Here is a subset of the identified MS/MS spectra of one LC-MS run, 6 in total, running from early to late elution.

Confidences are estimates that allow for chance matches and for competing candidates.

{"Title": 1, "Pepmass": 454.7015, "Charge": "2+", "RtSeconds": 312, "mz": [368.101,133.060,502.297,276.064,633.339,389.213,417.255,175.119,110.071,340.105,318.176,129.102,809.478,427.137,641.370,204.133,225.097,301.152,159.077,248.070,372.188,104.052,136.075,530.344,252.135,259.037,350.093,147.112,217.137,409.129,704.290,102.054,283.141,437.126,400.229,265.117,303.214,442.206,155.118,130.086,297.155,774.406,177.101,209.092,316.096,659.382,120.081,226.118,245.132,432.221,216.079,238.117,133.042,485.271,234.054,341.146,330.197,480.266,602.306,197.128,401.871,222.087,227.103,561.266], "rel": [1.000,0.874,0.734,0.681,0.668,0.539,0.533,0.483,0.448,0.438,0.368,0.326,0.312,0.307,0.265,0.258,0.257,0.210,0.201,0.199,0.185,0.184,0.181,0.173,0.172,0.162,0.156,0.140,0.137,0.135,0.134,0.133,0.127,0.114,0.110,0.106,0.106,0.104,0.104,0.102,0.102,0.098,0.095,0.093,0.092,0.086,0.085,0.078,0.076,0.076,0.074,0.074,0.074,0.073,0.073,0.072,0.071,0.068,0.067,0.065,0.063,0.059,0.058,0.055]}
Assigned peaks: y1 +K 147.11; y2 +G 204.13; y3 +N 318.18; y4 +A 389.21; y5 +L 502.30; y6 +M 633.34; b2 +DC(cam) 276.06; y1-H2O 129.10; y1-NH3 130.09; y3-NH3 301.15; y4-NH3 372.19; y5-NH3 485.27; a2 248.07; M immonium 104.05; C(cam) immonium 133.04
Candidate sequences:
1. DC(cam)MLANGK	almost certain, 99%

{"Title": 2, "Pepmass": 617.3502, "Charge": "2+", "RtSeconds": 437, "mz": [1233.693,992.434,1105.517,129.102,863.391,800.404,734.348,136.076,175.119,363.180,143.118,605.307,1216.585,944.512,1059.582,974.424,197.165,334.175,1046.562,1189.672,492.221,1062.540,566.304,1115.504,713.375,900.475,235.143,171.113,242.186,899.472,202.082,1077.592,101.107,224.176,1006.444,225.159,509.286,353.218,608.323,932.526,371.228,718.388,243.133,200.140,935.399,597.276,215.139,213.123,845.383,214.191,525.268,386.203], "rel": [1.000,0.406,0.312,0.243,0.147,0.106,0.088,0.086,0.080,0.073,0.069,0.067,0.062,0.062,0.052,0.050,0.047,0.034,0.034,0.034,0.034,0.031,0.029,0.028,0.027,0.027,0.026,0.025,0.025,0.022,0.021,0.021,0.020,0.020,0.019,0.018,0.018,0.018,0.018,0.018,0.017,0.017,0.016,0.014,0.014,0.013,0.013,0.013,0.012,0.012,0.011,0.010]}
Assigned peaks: y1 +R 175.12; b2 +AV 171.11; b3 +Y 334.18; b5 +DR 605.31; b6 +I 718.39; b9 +LDL 1059.58; y3-NH3 386.20; y8-NH3 1046.56; a2 143.12; prec 1233.69; Y immonium 136.08
Candidate sequences:
1. AVYDRILDLR	highly likely, 90%

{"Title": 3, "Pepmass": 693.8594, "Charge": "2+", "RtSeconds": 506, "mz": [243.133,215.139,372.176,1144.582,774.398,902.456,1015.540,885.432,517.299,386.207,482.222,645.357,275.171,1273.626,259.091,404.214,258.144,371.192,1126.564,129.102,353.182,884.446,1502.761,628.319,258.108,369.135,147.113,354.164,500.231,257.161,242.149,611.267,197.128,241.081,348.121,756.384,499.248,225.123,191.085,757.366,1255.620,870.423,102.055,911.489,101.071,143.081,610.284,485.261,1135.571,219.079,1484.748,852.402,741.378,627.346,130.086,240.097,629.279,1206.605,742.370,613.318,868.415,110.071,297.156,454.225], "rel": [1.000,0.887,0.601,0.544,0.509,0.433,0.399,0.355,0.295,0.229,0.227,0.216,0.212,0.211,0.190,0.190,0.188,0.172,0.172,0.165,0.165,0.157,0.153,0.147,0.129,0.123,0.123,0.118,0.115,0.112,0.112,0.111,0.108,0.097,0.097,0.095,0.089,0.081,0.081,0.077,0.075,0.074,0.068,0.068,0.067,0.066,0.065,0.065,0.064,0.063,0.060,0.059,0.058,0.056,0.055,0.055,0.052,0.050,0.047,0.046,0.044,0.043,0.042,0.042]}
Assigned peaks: y1 +K 147.11; y2 +Q 275.17; y3 +E 404.21; y4 +L 517.30; y5 +Q 645.36; y6 +E 774.40; y7 +Q 902.46; y8 +L 1015.54; y9 +E 1144.58; y10 +E 1273.63; b2 +IE 243.13; b3 +E 372.18; b4 +L 485.26; b5 +Q 613.32; b7 +EQ 870.42; y1-H2O 129.10; y1-NH3 130.09; y2-H2O 257.16; y2-NH3 258.14; y3-H2O 386.21; y5-H2O 627.35; y6-H2O 756.38; y6-NH3 757.37; y7-H2O 884.45; y7-NH3 885.43; y9-H2O 1126.56; y10-H2O 1255.62; b2-H2O 225.12; b3-H2O 354.16; b7-H2O 852.40; a2 215.14; internal-QE-H2O 240.10; internal-EE-H2O 241.08; internal-LQ 242.15; internal-QE 258.11; internal-EE 259.09; internal-ELQ-H2O 353.18; internal-ELQ 371.19; internal-LQEQ 499.25; internal-EELQ 500.23; Q immonium 101.07; E immonium 102.06
Candidate sequences:
1. IEELQEQLEQK	almost certain, 99%

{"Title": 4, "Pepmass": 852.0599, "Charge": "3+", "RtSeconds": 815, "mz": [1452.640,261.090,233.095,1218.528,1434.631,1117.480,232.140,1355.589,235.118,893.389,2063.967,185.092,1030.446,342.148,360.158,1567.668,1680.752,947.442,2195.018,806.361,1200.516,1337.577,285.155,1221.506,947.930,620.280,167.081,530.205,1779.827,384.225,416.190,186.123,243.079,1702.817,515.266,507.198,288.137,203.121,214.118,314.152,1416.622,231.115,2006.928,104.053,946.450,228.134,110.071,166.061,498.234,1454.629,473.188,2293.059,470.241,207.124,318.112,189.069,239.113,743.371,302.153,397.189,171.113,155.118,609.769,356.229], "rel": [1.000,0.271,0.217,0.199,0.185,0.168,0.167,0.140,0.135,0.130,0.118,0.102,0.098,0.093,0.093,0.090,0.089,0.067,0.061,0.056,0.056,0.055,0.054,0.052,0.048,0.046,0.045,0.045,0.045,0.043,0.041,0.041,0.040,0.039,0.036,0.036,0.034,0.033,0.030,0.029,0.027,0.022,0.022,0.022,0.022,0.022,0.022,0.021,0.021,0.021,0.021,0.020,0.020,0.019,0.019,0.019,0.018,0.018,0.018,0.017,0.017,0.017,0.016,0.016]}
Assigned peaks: y2 +GR 232.14; y4 +C(cam)D 507.20; y5 +L 620.28; y6 +W 806.36; y7 +S 893.39; y8 +H 1030.45; y9 +S 1117.48; y10 +T 1218.53; y10^2 609.77; y11 +H 1355.59; y12 +P 1452.64; y13 +D 1567.67; y14 +L 1680.75; y15 +V 1779.83; y16^2 +N 947.44; y18 +GL 2063.97; y19 +M 2195.02; b2 +EM 261.09; b3 +V 360.16; y10-H2O 1200.52; y11-H2O 1337.58; y12-H2O 1434.63; b2-H2O 243.08; b3-H2O 342.15; b4-H2O 473.19; b5-H2O 530.21; a2 233.10; internal-GL 171.11; internal-NV-CO 186.12; internal-MG 189.07; internal-MV-CO 203.12; internal-PH-CO 207.12; internal-NV 214.12; internal-LN 228.13; internal-MV 231.12; internal-PH 235.12; internal-HT 239.11; internal-GLN 285.16; internal-VMG 288.14; internal-MGL 302.15; internal-GLNV 384.23; M immonium 104.05; H immonium 110.07
Candidate sequences:
1. EMVMGLNVLDPHTSHSWLC(cam)DGR	almost certain, 99%

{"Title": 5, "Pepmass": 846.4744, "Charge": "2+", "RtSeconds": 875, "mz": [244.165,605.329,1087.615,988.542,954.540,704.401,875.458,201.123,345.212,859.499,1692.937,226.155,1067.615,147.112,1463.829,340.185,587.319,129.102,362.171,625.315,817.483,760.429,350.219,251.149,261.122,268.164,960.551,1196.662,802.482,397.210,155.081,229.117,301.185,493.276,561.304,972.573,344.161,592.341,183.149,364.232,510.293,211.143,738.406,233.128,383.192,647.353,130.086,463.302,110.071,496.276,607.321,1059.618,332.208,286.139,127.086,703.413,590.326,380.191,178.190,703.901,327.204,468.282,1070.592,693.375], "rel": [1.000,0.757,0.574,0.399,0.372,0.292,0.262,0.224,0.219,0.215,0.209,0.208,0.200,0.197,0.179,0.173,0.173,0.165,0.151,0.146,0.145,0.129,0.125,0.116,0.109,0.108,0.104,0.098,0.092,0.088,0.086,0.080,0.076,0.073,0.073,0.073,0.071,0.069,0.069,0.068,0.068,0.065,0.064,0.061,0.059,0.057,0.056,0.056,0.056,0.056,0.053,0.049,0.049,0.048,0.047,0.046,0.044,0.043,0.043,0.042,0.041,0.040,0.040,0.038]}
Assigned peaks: y1 +K 147.11; y2 +P 244.17; y3 +T 345.21; y5 +PY 605.33; y6 +V 704.40; y7 +L 817.48; y8 +H 954.54; y9 +I 1067.62; y10 +E 1196.66; y12^2 +PL 703.90; y13 +G 1463.83; b2 +DL 229.12; b3 +G 286.14; b4 +P 383.19; b5 +L 496.28; b6 +E 625.32; b7 +I 738.41; b8 +H 875.46; b9 +L 988.54; b10 +V 1087.62; y1-H2O 129.10; y1-NH3 130.09; y2-H2O 226.16; y3-H2O 327.20; y5-H2O 587.32; y10-NH3^2 590.33; a2 201.12; a5 468.28; a9 960.55; a10 1059.62; internal-GP-CO 127.09; internal-GP 155.08; internal-PL-CO 183.15; internal-PL 211.14; internal-PY-CO 233.13; internal-IH 251.15; internal-PY 261.12; internal-LGP 268.16; internal-PLE 340.19; internal-PYT-H2O 344.16; internal-HLV 350.22; internal-PYT 362.17; internal-IHL 364.23; internal-EIH 380.19; internal-GPLE 397.21; internal-IHLV 463.30; internal-LEIH 493.28; internal-PLEIHL 703.41; H immonium 110.07
Candidate sequences:
1. DLGPLEIHLVPYTPK	almost certain, 99%

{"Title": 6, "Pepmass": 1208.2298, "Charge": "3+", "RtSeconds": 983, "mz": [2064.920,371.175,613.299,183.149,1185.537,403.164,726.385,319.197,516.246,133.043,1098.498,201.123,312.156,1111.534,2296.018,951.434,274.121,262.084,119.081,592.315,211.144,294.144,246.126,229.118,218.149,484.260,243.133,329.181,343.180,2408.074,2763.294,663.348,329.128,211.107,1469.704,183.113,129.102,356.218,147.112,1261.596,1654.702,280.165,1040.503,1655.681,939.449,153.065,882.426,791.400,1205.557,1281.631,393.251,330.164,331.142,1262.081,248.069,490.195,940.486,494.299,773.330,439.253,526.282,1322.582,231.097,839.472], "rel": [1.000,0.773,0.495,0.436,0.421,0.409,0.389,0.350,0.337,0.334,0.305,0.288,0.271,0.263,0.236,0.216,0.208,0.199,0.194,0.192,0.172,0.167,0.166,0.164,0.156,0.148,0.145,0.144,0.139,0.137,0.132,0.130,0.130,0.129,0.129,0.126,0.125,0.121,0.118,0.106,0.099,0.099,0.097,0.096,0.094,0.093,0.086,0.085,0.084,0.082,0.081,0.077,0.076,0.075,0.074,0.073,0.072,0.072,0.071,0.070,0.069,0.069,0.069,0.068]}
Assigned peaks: y1 +K 147.11; y2 +A 218.15; y3 +T 319.20; y5 +C(cam)I 592.32; y6 +A 663.35; y7 +Q 791.40; y8 +C(cam) 951.43; y9 +F 1098.50; y10 +S 1185.54; y11 +H 1322.58; y18 2064.92; y21 +LTE 2408.07; y24 +LEL 2763.29; b2 +EV 229.12; b3 +T 330.16; b4 +C(cam) 490.20; y1-H2O 129.10; b2-H2O 211.11; b3-H2O 312.16; a2 201.12; internal-LEL 356.22; internal-C(cam)PI 371.18; internal-C(cam)LE 403.16; internal-PIC(cam)L 484.26; internal-IC(cam)LE 516.25; internal-PLSLD 526.28; internal-PIC(cam)LE 613.30; internal-PIC(cam)LEL 726.39; C(cam) immonium 133.04
Candidate sequences:
1. EVTC(cam)PIC(cam)LELLTEPLSLDC(cam)GHSFC(cam)QAC(cam)ITAK	almost certain, 99%

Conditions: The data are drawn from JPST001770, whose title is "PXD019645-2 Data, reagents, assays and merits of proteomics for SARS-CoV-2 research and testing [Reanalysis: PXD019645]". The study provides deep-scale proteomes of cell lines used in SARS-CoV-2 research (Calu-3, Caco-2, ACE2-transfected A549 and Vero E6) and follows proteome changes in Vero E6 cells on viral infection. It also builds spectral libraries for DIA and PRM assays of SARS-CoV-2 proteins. Proteins were subjected to digestion with trypsin. Data were collected on Orbitrap Fusion Lumos.